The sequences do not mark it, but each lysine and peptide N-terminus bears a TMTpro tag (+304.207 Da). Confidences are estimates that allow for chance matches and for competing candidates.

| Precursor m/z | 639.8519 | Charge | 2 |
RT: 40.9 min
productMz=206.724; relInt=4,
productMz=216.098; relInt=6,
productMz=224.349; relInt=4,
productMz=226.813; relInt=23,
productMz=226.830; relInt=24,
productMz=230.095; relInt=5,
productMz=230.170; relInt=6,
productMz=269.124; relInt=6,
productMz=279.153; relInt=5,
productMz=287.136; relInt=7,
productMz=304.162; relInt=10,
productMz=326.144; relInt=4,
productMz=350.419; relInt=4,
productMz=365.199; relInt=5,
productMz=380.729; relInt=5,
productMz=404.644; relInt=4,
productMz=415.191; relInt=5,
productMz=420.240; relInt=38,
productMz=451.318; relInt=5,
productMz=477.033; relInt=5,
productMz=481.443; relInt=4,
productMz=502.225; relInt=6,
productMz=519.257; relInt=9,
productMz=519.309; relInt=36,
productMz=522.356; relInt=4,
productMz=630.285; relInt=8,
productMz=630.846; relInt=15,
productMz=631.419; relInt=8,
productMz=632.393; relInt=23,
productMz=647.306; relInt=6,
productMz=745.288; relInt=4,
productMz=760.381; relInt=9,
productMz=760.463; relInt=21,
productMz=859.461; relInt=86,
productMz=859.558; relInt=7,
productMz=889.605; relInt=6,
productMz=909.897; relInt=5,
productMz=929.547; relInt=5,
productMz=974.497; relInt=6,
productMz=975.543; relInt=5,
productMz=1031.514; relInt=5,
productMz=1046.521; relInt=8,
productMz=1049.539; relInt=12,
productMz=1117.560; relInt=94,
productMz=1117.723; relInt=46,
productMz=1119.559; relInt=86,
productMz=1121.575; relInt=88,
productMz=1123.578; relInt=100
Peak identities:
859.461	y7
420.240	b1
519.309	b2
632.393	b3
760.463	b4
630.846	parent-H2O^2
304.162	y2
760.381	y6
519.257	y4
630.285	y5-NH3
287.136	y2-NH3
502.225	y4-NH3
647.306	y5
975.543	b6
415.191	y3-NH3
Candidate peptides:
- DVLQSQER - 0.99
Chemical formula: C47[13C]7H92N14[15N]2O19; Mass error: -0.6 ppm; Share of listed intensity explained: 32%; Bonds covered: 5 of 7; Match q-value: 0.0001; Protein match: DUF4423 domain-containing protein (Bd1537, Q6MMT6); Position in protein: 16-23; Taxon: Bdellovibrio bacteriovorus; Observed mass: 1277.689 Da; Residues the ladder does not order: S5-Q6, E7-R8

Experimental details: This one is from Bdellovibrio bacteriovorus HD100. Sample conditions: strain: HD100 and K-12 MG1655; material: cell pellet; genotype: wild type; medium: Ca/HEPES buffer. Digestion protease: trypsin. Note that the instrument was Orbitrap Fusion Lumos.